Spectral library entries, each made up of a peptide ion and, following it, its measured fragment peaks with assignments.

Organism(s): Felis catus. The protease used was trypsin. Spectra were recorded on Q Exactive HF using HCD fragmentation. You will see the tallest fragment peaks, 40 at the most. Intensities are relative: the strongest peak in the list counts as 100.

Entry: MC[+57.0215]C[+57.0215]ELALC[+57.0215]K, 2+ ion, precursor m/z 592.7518
- 84.045 ... 7.2% = imm E-H2O
- 84.082 ... 17.6% = imm K-NH3
- 86.097 ... 46.3% = imm L/I
- 101.072 ... 9.4%
- 104.053 ... 23.0% = imm M
- 120.081 ... 21.4%
- 129.102 ... 31.5% = y1-H2O
- 130.087 ... 18.8% = y1-NH3
- 133.043 ... 12.7% = imm C(cam)
- 136.076 ... 11.7%
- 141.103 ... 14.8%
- 147.113 ... 40.9% = y1
- 149.075 ... 19.7%
- 169.097 ... 29.1%
- 175.119 ... 9.1%
- 184.073 ... 6.7%
- 197.129 ... 12.4%
- 201.124 ... 12.6%
- 215.139 ... 27.8%
- 225.123 ... 7.0%
- 243.135 ... 6.2%
- 244.094 ... 7.2%
- 260.197 ... 35.1%
- 262.119 ... 68.8%
- 292.080 ... 5.9% = b2
- 299.173 ... 5.4%
- 307.144 ... 17.5% = y2
- 326.172 ... 6.8%
- 331.234 ... 22.9%
- 333.156 ... 100.0%
- 401.219 ... 10.2%
- 403.167 ... 5.3% = int. C[+57.0215]EL
- 418.248 ... 5.7%
- 420.228 ... 7.0% = y3
- 445.281 ... 7.1%
- 575.321 ... 7.0%
- 587.357 ... 5.7%
- 893.430 ... 5.3% = y7
- 941.480 ... 5.9%
- 942.500 ... 6.1%
Certainty: very high, 99%

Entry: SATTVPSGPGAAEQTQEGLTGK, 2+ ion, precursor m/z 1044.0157
- 159.077 ... 29.0% = b2
- 167.082 ... 13.6% = int. PS-H2O
- 185.092 ... 28.3% = int. PS
- 204.087 ... 13.1%
- 204.135 ... 17.2% = y2
- 213.124 ... 8.9%
- 224.104 ... 10.5%
- 238.118 ... 8.7%
- 240.134 ... 10.4%
- 242.114 ... 27.3% = b3-H2O
- 260.124 ... 14.3% = b3
- 284.161 ... 11.7% = int. VPS
- 299.135 ... 9.6% = int. SGPG
- 305.183 ... 25.4% = y3
- 314.171 ... 9.3%
- 325.151 ... 100.0%
- 343.162 ... 99.7% = b4-H2O
- 361.172 ... 12.3% = b4
- 397.210 ... 11.9%
- 406.208 ... 10.5%
- 414.235 ... 11.6%
- 424.221 ... 36.2%
- 432.247 ... 8.0%
- 442.232 ... 30.9% = b5-H2O
- 467.227 ... 12.9% = int. PSGPGA
- 475.291 ... 16.0% = y5
- 604.329 ... 11.3% = y6
- 693.843 ... 8.6% = y14 2+
- 722.355 ... 10.5% = y15 2+
- 814.406 ... 24.1% = y17 2+
- 833.441 ... 16.6% = y8
- 961.492 ... 11.4% = y9
- 963.533 ... 8.5%
- 1090.536 ... 15.4% = y10
- 1161.582 ... 22.2% = y11
- 1386.674 ... 15.1% = y14
- 1443.703 ... 14.8% = y15
- 1444.681 ... 8.2%
- 1609.797 ... 16.4% = y17-H2O
- 1627.797 ... 92.4% = y17
Certainty: very high, 99%